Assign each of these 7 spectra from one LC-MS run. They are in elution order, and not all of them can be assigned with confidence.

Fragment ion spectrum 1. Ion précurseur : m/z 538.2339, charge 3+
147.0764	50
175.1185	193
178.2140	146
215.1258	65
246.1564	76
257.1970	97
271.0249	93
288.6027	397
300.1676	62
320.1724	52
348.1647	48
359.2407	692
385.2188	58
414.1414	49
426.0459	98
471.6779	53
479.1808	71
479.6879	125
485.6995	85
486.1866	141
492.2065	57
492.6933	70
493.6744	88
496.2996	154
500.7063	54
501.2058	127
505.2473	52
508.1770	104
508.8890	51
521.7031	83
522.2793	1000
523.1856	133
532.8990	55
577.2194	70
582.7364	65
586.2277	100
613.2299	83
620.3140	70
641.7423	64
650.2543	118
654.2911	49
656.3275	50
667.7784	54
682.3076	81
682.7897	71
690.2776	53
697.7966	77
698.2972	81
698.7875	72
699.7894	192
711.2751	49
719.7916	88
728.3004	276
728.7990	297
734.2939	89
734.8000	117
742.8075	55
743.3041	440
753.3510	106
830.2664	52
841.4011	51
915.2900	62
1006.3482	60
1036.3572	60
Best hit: KSVQEFANC(+57.02)HLAR + an iron(III) ion in place of three protons (+52.911 Da) (site open), 90%
Fragment annotation: [(175.12, "y1"), (246.16, "y2"), (359.24, "y3"), (496.30, "y4"), (656.33, "y5"), (841.40, "y7"), (742.81, "y12^2"), (479.18, "b8^2"), (719.79, "b12^2"), (753.35, "y6-NH3"), (690.28, "y11-H2O^2"), (734.29, "y12-NH3^2"), (711.28, "b12-NH3^2"), (734.80, "y12-NH3^2 isotope")]

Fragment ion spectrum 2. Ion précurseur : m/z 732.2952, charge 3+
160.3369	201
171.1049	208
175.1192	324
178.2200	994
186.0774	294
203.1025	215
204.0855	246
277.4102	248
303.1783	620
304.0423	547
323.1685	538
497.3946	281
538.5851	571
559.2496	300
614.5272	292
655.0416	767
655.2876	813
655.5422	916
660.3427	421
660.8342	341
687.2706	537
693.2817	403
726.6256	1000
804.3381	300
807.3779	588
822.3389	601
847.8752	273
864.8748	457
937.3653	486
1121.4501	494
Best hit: C(+39.99)C(+57.02)YDGVRINHDETC(+57.02)EQR, 90%
Error: +0.5 ppm; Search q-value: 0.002
Fragment annotation: [(175.12, "y1"), (303.18, "y2"), (822.34, "y6"), (937.37, "y7"), (807.38, "y13^2"), (304.04, "b2"), (1121.45, "b9"), (687.27, "b11^2"), (804.34, "y6-H2O"), (726.63, "precursor-NH3^3")]

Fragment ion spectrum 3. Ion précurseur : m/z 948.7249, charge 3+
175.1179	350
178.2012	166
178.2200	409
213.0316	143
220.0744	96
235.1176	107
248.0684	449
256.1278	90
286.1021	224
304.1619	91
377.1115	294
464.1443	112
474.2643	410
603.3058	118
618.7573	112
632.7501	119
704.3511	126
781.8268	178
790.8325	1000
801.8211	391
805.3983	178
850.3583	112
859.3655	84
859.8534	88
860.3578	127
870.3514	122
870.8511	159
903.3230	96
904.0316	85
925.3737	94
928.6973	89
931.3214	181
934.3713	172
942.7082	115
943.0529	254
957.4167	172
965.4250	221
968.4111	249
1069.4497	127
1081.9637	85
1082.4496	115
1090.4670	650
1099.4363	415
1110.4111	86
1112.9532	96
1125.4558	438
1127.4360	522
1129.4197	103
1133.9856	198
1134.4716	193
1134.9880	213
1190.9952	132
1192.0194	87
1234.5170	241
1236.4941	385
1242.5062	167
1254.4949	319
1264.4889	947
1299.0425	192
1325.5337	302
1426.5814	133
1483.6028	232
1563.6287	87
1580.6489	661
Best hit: no peptide assigned

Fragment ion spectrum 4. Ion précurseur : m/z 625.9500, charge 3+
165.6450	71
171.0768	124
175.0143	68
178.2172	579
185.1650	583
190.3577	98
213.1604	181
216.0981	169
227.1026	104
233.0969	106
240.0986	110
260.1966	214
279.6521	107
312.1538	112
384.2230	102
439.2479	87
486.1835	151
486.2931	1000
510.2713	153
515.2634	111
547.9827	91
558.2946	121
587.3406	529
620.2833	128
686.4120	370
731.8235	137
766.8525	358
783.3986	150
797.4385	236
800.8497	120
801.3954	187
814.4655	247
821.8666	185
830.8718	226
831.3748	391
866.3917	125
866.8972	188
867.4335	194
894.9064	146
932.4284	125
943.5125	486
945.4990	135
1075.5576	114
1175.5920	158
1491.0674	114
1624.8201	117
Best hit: SGAQATWTELPWPHEK with a calcium ion in place of two protons (+37.947 Da) (unlocalised), 40%
Fragment annotation: [(510.27, "y4"), (766.85, "y12^2"), (830.87, "y13^2"), (866.39, "y14^2"), (894.91, "y15^2"), (216.10, "b3"), (800.85, "b14^2"), (821.87, "y13-H2O^2"), (620.28, "precursor-NH3^3"), (831.37, "y13^2 isotope"), (866.90, "y14^2 isotope")]

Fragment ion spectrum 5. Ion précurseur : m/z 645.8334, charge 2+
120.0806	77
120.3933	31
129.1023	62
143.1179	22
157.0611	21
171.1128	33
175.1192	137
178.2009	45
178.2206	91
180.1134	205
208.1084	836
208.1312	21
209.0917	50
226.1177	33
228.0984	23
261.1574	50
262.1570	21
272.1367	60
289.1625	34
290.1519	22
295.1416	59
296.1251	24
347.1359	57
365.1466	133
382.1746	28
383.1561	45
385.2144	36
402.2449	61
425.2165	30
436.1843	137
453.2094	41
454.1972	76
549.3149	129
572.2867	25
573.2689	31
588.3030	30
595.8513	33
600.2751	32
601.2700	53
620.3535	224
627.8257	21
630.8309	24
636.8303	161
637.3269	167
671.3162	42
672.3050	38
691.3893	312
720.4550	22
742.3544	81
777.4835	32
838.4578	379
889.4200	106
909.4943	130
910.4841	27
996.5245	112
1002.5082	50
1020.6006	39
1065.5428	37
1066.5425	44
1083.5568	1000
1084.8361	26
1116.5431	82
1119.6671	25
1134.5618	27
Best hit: QPS(-18.01)SAFAAFLNR, 55%; else QPSS(-18.01)AFAAFLNR, 15%
Positional isomers that this scan does not fully resolve.
Fragment annotation, assuming the first: [(175.12, "y1"), (289.16, "y2"), (402.24, "y3"), (549.31, "y4"), (620.35, "y5"), (691.39, "y6"), (838.46, "y7"), (909.49, "y8"), (996.52, "y9"), (1065.54, "y10"), (226.12, "b2"), (295.14, "b3"), (382.17, "b4"), (453.21, "b5"), (600.28, "b6"), (671.32, "b7"), (742.35, "b8"), (889.42, "b9"), (1002.51, "b10"), (1116.54, "b11"), (272.14, "y2-NH3"), (385.21, "y3-NH3"), (208.11, "b2-H2O"), (209.09, "b2-NH3"), (365.15, "b4-NH3"), (436.18, "b5-NH3"), (425.22, "a5"), (572.29, "a6"), (636.83, "precursor-H2O^2"), (637.33, "precursor-NH3^2"), (157.06, "internal-S(-18.01)S"), (228.10, "internal-S(-18.01)SA"), (261.16, "internal-FL"), (290.15, "internal-AFA"), (120.08, "imm F"), (1066.54, "y10 isotope")]

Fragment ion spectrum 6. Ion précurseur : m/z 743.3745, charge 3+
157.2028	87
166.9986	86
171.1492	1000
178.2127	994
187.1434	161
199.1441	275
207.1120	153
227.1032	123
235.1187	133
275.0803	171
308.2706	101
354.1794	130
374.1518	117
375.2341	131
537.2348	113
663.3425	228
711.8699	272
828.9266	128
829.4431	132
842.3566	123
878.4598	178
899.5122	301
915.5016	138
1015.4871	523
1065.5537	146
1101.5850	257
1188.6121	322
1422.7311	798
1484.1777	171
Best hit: VVGGC(+57.02)VAYPHSW(+15.99)PWQISLR, 45%; else VVGGC(+57.02)VAYPHSWPW(+15.99)QISLR, 25%
Positional isomers that this scan does not fully resolve.
Fragment annotation, assuming the first: [(375.23, "y3"), (899.51, "y7"), (1101.59, "y8"), (1188.61, "y9"), (663.34, "y10^2"), (1422.73, "y11"), (711.87, "y11^2"), (828.93, "y13^2"), (878.46, "y14^2"), (1015.49, "y17^2"), (199.14, "b2"), (171.15, "a2"), (235.12, "internal-PH"), (275.08, "internal-GGC(+57.02)"), (374.15, "internal-VGGC(+57.02)")]

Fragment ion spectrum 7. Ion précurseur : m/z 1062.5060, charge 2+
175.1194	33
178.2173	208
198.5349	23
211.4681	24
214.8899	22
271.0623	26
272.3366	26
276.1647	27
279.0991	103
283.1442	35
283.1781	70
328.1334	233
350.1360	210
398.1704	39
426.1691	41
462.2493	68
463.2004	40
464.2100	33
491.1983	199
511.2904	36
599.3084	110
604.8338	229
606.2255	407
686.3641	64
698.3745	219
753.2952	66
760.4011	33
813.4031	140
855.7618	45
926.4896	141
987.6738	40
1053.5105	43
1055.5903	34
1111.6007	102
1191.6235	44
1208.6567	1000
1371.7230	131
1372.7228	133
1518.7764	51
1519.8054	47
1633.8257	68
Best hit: C(+39.99)LAYDFYPGKIDVHWTR, 70%
Fragment annotation: [(175.12, "y1"), (276.16, "y2"), (462.25, "y3"), (599.31, "y4"), (698.37, "y5"), (813.40, "y6"), (926.49, "y7"), (1111.60, "y9"), (1208.66, "y10"), (604.83, "y10^2"), (1371.72, "y11"), (686.36, "y11^2"), (1518.78, "y12"), (1633.83, "y13"), (328.13, "b3"), (491.20, "b4"), (606.23, "b5"), (753.30, "b6"), (1191.62, "y10-NH3"), (463.20, "a4"), (1053.51, "precursor-H2O^2"), (279.10, "internal-YD"), (283.18, "internal-PGK"), (350.14, "internal-AYD"), (426.17, "internal-YDF"), (511.29, "internal-PGKID"), (1372.72, "y11 isotope")]

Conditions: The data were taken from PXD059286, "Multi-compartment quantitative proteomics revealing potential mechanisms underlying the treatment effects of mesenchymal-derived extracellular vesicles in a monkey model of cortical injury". Organism: Macaca mulatta. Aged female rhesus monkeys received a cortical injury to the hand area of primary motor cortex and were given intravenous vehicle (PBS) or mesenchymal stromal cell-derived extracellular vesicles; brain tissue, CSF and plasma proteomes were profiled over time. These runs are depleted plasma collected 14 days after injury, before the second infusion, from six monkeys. Experimental condition: material: depleted plasma; health: cortical injury of primary motor cortex; time: 14 days after injury (before second infusion). enzyme=trypsin. Spectra were recorded on Orbitrap Fusion Lumos using HCD fragmentation.